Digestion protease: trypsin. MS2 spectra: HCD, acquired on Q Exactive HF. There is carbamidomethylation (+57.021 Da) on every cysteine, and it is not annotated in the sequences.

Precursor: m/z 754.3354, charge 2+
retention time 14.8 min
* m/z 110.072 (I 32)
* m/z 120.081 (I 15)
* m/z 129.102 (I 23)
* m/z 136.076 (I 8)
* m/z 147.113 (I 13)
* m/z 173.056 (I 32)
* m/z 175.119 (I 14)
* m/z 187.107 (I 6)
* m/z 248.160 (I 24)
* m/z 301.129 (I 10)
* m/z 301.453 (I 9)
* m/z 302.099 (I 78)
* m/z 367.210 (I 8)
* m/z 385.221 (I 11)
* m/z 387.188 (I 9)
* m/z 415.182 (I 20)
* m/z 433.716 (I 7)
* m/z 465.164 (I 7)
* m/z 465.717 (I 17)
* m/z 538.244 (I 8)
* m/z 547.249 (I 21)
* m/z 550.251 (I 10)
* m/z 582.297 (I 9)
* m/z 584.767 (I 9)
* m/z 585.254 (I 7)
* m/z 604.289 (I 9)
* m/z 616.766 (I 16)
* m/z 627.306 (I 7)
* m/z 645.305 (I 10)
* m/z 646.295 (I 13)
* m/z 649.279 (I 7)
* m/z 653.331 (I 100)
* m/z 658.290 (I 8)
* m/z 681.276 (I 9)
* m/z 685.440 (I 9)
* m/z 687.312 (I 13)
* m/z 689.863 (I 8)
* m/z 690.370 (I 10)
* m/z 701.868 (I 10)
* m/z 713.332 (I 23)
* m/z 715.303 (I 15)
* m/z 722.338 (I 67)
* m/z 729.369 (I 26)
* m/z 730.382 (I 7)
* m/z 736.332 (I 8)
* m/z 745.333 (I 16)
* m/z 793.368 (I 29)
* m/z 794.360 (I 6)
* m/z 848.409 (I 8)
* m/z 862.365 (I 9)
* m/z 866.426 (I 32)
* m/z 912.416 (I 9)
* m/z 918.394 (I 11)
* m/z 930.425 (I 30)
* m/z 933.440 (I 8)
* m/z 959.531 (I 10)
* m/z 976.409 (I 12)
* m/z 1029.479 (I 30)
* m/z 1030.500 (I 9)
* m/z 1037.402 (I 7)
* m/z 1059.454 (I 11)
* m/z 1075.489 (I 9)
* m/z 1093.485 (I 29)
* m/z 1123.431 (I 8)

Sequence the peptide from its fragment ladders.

The neutral mass of the precursor (m/z 754.3354, 2+) is 1506.656 Da.

Take water plus a proton (19.018) as the start and read the y series from the C-terminus:
y1 147.113: +128.095 = K
y2 248.160: +101.047 = T
y3 385.221: +137.061 = H
y5 646.295: +261.074 = a gap, perhaps C(+57.02) + T, or M(+15.99) + N
y6 793.368: +147.073 = F
y7 930.425: +137.057 = H
y8 1093.485: +163.060 = Y
MH+ - last y ion: 414.18 = an open gap

Reading the b ions from the N-terminus, with a proton (1.007) as the start:
b2 173.056: +172.049 = a gap, perhaps D + G
b3 302.099: +129.043 = E
b4 415.182: +113.083 = L/I
b6 715.303: +300.121 = a gap, perhaps H + Y, or N + W
b7 862.365: +147.062 = F
b8 976.409: +114.044 = N
b9 1123.431: +147.022 = M(+15.99)
Whole peptide (MH+, less water) minus the last b ion: 366.22 = an open gap

So far the sequence reads <gap 172.049>ELYHFNM(+15.99)HTK, with masses in place of the unread parts. I and L are not distinguished.

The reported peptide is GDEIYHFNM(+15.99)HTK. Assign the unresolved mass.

GD weighs 172.048, for the gap of 172.049.
The whole peptide comes to 1506.656 Da, against 1506.656 measured.

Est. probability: 99%
Peak assignments: b3 (302.099), precursor-64^2+ (722.338), b2 (173.056), imm(H) (110.072), y7-64 (866.426), y7 (930.425), y8 (1093.485), y6 (793.368), y6-64 (729.369), y2 (248.160), y1-18 (129.102), y8^2+ (547.249), b4 (415.182), y7^2+ (465.717), precursor-18^2+ (745.333), imm(F) (120.081), b6 (715.303), y5 (646.295), a6 (687.312), y1 (147.113), b8 (976.409), b9-64 (1059.454), y3 (385.221), YH internal (301.129), y8-18 (1075.489), b11^2+ (681.276), y7-18 (912.416), b7 (862.365), a4 (387.188), y5-64 (582.297), imm(Y) (136.076), y8-18^2+ (538.244), y3-18 (367.210), b9 (1123.431), y7-64^2+ (433.716)